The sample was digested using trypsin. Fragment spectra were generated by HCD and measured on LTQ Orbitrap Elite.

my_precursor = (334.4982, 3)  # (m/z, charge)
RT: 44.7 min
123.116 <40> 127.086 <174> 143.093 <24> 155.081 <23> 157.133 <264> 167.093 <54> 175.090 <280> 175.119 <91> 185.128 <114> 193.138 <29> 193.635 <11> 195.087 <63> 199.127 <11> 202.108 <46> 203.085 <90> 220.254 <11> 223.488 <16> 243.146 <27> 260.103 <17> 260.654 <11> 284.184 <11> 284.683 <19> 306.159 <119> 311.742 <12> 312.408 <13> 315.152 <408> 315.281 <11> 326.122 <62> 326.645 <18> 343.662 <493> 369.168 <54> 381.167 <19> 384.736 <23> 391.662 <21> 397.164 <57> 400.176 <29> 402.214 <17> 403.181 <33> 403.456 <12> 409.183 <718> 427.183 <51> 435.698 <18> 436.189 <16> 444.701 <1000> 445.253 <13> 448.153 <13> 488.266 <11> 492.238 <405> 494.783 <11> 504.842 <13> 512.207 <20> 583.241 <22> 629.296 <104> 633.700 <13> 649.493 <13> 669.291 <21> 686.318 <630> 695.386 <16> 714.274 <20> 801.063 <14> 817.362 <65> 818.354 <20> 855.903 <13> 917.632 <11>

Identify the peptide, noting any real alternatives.
LAMGHWMR
Conf.: high, 99%
Other candidates: none

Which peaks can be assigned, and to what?
ion	m/z
y7(2+)	444.701
y6(2+)	409.183
y5	686.318
y5(2+)	343.662
y4(2+)	315.152
y3	492.238
int AM-CO	175.090
a2	157.133
y2	306.159
b2	185.128
y4	629.296
y1	175.119
int AM	203.085
y6	817.362
int GH	195.087
int AMGH	397.164
int GH-CO	167.093
y5-NH3	669.291
int MGHW	512.207
int GHW	381.167
y7-NH3(2+)	436.189

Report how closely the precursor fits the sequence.
From the calculated m/z, 334.4984, an error of -0.7 ppm follows.

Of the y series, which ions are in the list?
y1, y2, y3, y4, y5, y6 and y7.